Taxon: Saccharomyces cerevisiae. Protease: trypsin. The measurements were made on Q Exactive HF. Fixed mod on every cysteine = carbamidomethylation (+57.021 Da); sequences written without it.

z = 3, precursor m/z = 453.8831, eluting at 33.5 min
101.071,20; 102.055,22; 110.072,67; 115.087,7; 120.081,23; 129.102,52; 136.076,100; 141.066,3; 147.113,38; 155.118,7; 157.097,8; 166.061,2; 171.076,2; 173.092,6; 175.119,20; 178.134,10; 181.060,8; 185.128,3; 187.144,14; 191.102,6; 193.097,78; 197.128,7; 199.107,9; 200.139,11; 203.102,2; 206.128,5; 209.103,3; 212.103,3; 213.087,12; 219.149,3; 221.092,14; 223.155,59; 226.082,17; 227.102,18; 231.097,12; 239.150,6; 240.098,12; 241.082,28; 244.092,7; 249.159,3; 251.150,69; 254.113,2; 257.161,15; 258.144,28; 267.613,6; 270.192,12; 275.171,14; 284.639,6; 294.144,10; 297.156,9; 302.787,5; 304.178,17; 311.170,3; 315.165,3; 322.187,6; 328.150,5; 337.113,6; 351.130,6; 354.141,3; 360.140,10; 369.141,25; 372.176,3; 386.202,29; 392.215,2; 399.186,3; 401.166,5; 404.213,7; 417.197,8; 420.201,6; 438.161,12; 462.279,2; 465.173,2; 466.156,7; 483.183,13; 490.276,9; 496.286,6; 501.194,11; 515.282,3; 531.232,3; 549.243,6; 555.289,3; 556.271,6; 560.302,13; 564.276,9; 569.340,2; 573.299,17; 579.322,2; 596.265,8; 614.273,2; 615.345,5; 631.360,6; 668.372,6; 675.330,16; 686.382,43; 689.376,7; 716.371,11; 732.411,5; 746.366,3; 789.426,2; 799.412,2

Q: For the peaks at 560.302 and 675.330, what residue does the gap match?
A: The separation is 115.028, consistent with aspartate (D) at residue mass 115.027.

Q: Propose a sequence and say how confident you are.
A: EEQNIADGVEQK
Probability correct: 0.99
Lower-ranked matches: n/a

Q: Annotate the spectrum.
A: 129.102 y(1)-H2O, 147.113 y(1), 386.202 y(3)-H2O, 241.082 b(2)-H2O, 258.144 y(2)-NH3, 369.141 b(3)-H2O, 102.055 a(1), 101.071 Imm-Q, 675.330 y(6), 257.161 y(2)-H2O, 275.171 y(2), 483.183 b(4)-H2O, 560.302 y(5), 231.097 a(2), 501.194 b(4), 596.265 b(5)-H2O, 404.213 y(3), 244.092 internal ADG, 401.166 internal DGVE, 746.366 y(7), 614.273 b(5)

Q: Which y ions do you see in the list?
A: y1, y2, y3, y5, y6 and y7.

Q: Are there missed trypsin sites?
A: No, none.

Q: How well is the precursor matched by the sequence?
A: Taking 453.8844 as the calculated m/z, the error equals -2.9 ppm.

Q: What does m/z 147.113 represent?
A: Assignment for m/z 147.113: y(1), i.e. the last residue (K), charge 1+.